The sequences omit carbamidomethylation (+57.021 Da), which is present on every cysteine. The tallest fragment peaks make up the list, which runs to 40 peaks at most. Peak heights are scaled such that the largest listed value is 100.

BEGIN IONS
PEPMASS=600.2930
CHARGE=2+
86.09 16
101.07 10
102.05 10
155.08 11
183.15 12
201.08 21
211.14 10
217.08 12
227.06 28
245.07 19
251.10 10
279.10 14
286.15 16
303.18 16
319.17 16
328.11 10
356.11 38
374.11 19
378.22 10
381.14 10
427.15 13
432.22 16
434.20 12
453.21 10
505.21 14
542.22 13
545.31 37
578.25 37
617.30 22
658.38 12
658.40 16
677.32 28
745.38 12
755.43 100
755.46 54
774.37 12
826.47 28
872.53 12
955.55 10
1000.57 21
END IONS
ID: EDEAPILEQR, confident
Mods: none
Elemental formula: C50H82N14O20
Mass error: -9.6 ppm
Intensity explained: 53%
Backbone bonds with an ion: 7 of 9
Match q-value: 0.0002
Organism: Homo sapiens
Measured neutral mass: 1198.571 Da
Order not shown by the fragments: E1-D2, Q9-R10
Peak assignments: immonium Q 101.07, a1 102.05, internal-PI-CO 183.15, internal-PI 211.14, a2 217.08, b2-H2O 227.06, b2 245.07, y2-NH3 286.15, y2 303.18, b3-H2O 356.11, b3 374.11, y6++ 378.22, b4-H2O 427.15, y3 432.22, b5 542.22, y4 545.31, y5 658.38, y6 755.43, y7 826.47

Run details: The origin of the sample is Homo sapiens. One-shot shotgun proteome profiling of a human induced pluripotent stem cell line without prefractionation, using a long monolithic silica C18 capillary column and a long gradient. Measurements were made in triplicate to build a customised protein database. Sample conditions: strain: 201B7 induced pluripotent stem cell line (passage 32); material: cell lysate tryptic digest. Digest: trypsin. Note that the instrument was TripleTOF 5600.